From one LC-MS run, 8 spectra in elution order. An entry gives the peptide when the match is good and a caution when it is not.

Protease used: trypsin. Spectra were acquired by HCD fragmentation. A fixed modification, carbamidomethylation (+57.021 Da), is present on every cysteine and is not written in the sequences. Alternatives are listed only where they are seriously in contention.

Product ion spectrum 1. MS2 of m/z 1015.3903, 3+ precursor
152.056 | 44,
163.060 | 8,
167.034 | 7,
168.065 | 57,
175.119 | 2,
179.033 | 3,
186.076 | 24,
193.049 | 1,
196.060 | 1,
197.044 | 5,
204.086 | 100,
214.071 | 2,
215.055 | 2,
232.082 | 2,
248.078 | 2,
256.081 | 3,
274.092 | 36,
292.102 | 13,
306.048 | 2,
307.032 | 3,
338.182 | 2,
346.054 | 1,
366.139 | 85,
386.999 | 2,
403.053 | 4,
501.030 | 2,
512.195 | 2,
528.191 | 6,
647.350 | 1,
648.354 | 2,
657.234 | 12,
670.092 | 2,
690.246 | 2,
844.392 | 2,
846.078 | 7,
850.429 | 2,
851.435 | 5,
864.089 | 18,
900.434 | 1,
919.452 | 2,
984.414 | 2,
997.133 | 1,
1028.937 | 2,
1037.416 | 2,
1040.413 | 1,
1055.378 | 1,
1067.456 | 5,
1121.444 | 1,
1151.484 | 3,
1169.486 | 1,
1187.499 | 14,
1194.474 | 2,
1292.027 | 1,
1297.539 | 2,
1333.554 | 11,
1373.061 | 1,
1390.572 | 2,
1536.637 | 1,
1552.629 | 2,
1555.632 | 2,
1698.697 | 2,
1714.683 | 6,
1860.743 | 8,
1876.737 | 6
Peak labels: 168.065 = HexNAc-2H2O, 175.119 = y1, 186.076 = HexNAc-H2O, 204.086 = HexNAc, 274.092 = NeuAc-H2O, 292.102 = NeuAc, 338.182 = y2, 366.139 = HexHexNAc, 512.195 = HexHexNAcFuc, 528.191 = Hex2HexNAc, 657.234 = HexHexNAcNeuAc, 984.414 = Y0, 1187.499 = Y1, 1333.554 = Y1+Fuc, 1390.572 = Y2, 1536.637 = Y2+Fuc, 1552.629 = Y3, 1714.683 = Y4, 1876.737 = Y5
Hits:
1. N[Glycan:HexNAc4Hex5Fuc1NeuAc1]ASNMEYR (highly likely)
Theoretical neutral mass: 3043.1480 Da
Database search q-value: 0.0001

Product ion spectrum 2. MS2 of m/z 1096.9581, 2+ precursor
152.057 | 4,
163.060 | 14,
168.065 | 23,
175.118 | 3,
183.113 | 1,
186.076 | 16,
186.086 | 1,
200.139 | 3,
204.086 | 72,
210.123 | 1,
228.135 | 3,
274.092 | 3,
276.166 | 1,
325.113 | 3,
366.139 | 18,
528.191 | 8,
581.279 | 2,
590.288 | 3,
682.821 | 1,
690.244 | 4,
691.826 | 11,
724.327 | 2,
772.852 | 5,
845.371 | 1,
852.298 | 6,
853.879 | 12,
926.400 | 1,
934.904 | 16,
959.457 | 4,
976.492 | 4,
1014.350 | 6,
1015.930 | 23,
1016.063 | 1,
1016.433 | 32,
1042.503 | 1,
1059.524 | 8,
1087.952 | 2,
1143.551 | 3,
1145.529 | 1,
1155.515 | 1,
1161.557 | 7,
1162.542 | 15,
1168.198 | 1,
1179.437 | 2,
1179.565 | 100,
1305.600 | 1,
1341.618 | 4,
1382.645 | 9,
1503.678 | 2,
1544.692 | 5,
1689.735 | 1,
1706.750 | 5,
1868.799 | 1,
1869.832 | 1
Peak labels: 168.065 = HexNAc-2H2O, 175.118 = y1, 186.076 = HexNAc-H2O, 200.139 = a2, 204.086 = HexNAc, 210.123 = b2-H2O, 228.135 = b2, 276.166 = y2, 366.139 = HexHexNAc, 528.191 = Hex2HexNAc, 772.852 = Y2+Fuc²⁺, 1341.618 = Y1+Fuc, 1544.692 = Y2+Fuc
Hits:
1. QVVEN[Glycan:HexNAc2Hex4Fuc1]M[Oxidation]TR (highly likely)
Theoretical neutral mass: 2191.9036 Da
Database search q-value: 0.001

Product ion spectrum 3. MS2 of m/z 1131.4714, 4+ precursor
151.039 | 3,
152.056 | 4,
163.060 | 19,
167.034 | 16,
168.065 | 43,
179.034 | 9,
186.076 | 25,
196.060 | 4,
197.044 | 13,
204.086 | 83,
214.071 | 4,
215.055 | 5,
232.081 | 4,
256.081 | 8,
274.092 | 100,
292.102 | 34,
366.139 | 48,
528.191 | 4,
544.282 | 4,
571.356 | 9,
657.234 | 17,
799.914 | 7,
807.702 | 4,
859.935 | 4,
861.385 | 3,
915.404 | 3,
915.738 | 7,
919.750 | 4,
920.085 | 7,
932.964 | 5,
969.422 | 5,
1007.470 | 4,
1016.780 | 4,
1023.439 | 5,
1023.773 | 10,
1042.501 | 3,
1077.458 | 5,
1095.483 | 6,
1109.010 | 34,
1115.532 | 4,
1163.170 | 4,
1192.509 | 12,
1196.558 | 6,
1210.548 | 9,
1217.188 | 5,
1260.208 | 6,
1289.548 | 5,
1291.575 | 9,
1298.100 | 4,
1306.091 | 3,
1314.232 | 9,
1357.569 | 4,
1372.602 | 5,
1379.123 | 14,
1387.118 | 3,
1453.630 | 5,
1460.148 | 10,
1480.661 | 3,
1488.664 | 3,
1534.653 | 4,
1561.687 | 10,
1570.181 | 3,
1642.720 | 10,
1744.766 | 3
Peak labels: no ion series assigned
Hits: unidentified

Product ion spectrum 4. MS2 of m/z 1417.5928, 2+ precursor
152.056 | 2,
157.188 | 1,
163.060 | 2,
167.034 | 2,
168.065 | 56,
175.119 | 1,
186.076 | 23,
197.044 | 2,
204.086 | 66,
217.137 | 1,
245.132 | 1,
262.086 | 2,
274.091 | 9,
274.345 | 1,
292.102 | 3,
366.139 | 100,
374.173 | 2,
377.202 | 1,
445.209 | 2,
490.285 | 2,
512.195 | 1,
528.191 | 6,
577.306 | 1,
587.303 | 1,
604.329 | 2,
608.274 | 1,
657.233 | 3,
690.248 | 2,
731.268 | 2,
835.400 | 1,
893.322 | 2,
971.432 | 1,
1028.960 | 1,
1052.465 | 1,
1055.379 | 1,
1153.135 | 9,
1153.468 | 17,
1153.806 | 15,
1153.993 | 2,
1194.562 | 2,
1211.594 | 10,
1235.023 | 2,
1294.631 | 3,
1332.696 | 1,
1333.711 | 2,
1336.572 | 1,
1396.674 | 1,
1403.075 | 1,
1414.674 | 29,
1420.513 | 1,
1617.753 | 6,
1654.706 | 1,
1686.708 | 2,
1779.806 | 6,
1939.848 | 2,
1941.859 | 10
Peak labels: 168.065 = HexNAc-2H2O, 186.076 = HexNAc-H2O, 204.086 = HexNAc, 217.137 = a2, 245.132 = b2, 366.139 = HexHexNAc, 374.173 = b3, 377.202 = y3, 445.209 = b4, 490.285 = y4, 528.191 = Hex2HexNAc, 587.303 = y5-NH3, 604.329 = y5, 608.274 = b5, 835.400 = b7, 971.432 = Y4²⁺, 1052.465 = Y5²⁺, 1211.594 = Y0, 1414.674 = Y1, 1617.753 = Y2, 1779.806 = Y3, 1941.859 = Y4
Hits:
1. MLEAYNLTEK plus an N-glycan near 1623 Da; its composition is open (highly likely)

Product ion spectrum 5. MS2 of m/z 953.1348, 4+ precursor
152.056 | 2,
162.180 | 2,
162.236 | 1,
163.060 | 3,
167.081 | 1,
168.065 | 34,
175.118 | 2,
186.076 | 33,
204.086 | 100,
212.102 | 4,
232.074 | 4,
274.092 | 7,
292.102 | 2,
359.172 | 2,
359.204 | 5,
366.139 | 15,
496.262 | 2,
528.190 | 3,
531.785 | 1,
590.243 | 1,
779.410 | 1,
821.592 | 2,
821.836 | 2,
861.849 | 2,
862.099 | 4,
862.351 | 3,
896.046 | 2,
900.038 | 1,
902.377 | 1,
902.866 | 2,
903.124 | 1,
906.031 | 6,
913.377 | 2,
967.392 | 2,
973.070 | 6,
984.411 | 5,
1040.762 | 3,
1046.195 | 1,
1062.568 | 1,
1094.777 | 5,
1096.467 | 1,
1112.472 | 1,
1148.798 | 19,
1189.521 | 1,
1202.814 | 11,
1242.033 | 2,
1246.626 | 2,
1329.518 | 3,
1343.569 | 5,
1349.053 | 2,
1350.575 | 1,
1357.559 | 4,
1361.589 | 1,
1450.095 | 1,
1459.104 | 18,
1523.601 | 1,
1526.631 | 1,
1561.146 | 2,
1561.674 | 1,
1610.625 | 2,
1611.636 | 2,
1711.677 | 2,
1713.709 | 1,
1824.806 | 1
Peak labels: 168.065 = HexNAc-2H2O, 175.118 = y1, 186.076 = HexNAc-H2O, 204.086 = HexNAc, 212.102 = internal PN, 232.074 = b2, 359.172 = internal PNF, 359.204 = y3, 366.139 = HexHexNAc, 496.262 = y4, 528.190 = Hex2HexNAc, 590.243 = b5, 861.849 = Y4⁴⁺, 862.099 = Y4⁴⁺ isotope, 862.351 = Y4⁴⁺ 2nd isotope, 902.377 = Y5⁴⁺, 967.392 = y8-NH3, 973.070 = Y1³⁺, 984.411 = y8, 1040.762 = Y2³⁺, 1094.777 = Y3³⁺, 1112.472 = y9, 1148.798 = Y4³⁺, 1202.814 = Y5³⁺, 1242.033 = y21²⁺, 1329.518 = y11, 1357.559 = Y0²⁺, 1459.104 = Y1²⁺, 1523.601 = y13, 1610.625 = y14, 1611.636 = y14 isotope, 1711.677 = y15, 1713.709 = b15-NH3
Hits:
1. CAPNFWNLTSGHGCQPCACHPSR carrying about 1095 Da of N-glycan of unsettled composition (highly likely)

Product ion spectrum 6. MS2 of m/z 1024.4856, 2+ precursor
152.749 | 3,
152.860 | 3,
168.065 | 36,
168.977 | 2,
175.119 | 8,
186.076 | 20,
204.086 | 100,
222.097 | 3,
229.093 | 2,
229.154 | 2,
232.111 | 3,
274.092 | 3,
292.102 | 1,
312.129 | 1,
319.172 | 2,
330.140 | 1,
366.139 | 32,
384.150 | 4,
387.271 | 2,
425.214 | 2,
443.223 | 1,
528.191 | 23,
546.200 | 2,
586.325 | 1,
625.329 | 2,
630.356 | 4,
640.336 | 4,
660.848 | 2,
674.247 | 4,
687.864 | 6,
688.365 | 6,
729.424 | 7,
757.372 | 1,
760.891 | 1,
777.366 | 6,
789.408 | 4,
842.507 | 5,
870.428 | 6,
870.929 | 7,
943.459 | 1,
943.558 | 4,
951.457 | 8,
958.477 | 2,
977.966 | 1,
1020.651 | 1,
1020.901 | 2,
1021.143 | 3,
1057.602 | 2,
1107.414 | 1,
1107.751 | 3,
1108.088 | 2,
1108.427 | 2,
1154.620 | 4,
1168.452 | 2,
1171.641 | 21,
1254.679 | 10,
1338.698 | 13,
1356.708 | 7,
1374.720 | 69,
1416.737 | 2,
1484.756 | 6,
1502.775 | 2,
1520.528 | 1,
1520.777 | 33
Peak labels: 168.065 = HexNAc-2H2O, 175.119 = y1, 186.076 = HexNAc-H2O, 204.086 = HexNAc, 229.093 = b2, 312.129 = b3-H2O, 330.140 = b3, 366.139 = HexHexNAc, 387.271 = y3, 425.214 = b4-H2O, 443.223 = b4, 528.191 = Hex2HexNAc, 586.325 = Y0²⁺, 630.356 = y5, 687.864 = Y1²⁺, 688.365 = Y1²⁺ isotope, 729.424 = y6, 760.891 = Y1+Fuc²⁺, 789.408 = Y2²⁺, 842.507 = y7, 870.428 = Y3²⁺, 870.929 = Y3²⁺ isotope, 943.558 = y8, 951.457 = Y4²⁺, 1057.602 = y9, 1171.641 = Y0, 1374.720 = Y1, 1520.777 = Y1+Fuc
Hits:
1. NNTIVNELVR, glycosylated (about 876 Da of glycan, composition uncertain) (highly likely)

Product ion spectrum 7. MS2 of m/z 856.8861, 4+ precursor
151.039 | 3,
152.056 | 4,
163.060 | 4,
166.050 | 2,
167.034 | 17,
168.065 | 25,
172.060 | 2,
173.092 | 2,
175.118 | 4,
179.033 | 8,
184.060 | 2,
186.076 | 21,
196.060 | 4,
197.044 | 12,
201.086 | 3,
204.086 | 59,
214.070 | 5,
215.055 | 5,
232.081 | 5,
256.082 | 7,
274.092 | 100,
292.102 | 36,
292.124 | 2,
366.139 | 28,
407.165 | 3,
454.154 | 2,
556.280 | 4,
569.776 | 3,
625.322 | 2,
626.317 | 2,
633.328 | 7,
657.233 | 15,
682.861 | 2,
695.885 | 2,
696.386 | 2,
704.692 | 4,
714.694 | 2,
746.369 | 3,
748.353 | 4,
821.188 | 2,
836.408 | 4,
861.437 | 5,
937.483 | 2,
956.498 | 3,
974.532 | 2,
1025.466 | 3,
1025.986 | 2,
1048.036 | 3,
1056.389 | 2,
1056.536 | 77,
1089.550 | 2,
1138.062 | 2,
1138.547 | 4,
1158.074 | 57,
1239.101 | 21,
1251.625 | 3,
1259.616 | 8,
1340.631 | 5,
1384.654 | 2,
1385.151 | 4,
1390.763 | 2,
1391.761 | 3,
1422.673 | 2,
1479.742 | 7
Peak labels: 168.065 = HexNAc-2H2O, 173.092 = a2, 175.118 = y1, 186.076 = HexNAc-H2O, 201.086 = b2, 204.086 = HexNAc, 274.092 = NeuAc-H2O, 292.102 = NeuAc, 366.139 = HexHexNAc, 556.280 = b6, 569.776 = b11²⁺, 626.317 = b12²⁺, 633.328 = y6, 657.233 = HexHexNAcNeuAc, 682.861 = b13²⁺, 704.692 = Y0³⁺, 748.353 = y7, 861.437 = y8, 956.498 = y18²⁺, 974.532 = y9, 1025.466 = b10, 1056.536 = Y0²⁺, 1138.547 = b11, 1158.074 = Y1²⁺, 1251.625 = b12, 1479.742 = b14
Hits:
1. AEAGARPEENLILDAQATSR plus O-linked sugar of composition HexNAc2Hex2NeuAc2 (+1312.455 Da), site not determined (highly likely)

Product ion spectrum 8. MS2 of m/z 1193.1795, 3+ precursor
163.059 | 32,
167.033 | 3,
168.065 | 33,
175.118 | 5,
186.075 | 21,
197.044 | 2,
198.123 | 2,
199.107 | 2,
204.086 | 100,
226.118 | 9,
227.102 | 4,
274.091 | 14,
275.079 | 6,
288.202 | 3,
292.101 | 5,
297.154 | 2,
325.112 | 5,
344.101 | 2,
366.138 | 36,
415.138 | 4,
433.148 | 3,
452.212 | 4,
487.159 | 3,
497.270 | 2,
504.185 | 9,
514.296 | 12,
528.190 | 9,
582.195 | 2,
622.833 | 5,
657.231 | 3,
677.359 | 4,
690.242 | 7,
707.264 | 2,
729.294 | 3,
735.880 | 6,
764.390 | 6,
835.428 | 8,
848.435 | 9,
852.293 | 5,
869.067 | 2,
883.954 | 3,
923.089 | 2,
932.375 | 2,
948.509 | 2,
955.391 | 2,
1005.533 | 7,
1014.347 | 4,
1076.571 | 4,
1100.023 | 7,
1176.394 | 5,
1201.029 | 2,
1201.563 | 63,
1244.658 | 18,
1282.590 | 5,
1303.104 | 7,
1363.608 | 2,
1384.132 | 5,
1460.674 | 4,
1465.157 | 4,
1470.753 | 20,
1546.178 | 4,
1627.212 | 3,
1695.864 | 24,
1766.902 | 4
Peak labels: 168.065 = HexNAc-2H2O, 175.118 = y1, 186.075 = HexNAc-H2O, 198.123 = internal PQ-CO, 199.107 = internal PE-CO, 204.086 = HexNAc, 226.118 = internal PQ, 227.102 = internal PE, 275.079 = b2, 288.202 = y2, 297.154 = internal APQ, 344.101 = b3-H2O, 366.138 = HexHexNAc, 415.138 = b4-H2O, 433.148 = b4, 452.212 = internal PQPE, 487.159 = b5-NH3, 497.270 = y4-NH3, 504.185 = b5, 514.296 = y4, 528.190 = Hex2HexNAc, 622.833 = y12²⁺, 677.359 = y5, 729.294 = b7, 735.880 = y14²⁺, 764.390 = y6, 835.428 = y7, 848.435 = y16²⁺, 869.067 = Y2³⁺, 883.954 = y17²⁺, 923.089 = Y3³⁺, 948.509 = y8, 955.391 = b9, 1005.533 = y9, 1076.571 = y10, 1100.023 = Y0²⁺, 1201.563 = Y1²⁺, 1244.658 = y12, 1303.104 = Y2²⁺, 1384.132 = Y3²⁺, 1465.157 = Y4²⁺, 1470.753 = y14, 1546.178 = Y5²⁺, 1695.864 = y16, 1766.902 = y17
Hits:
1. NCSAAPQPEPAAGLASYPELR plus an N-glycan near 1378 Da; its composition is open (highly likely)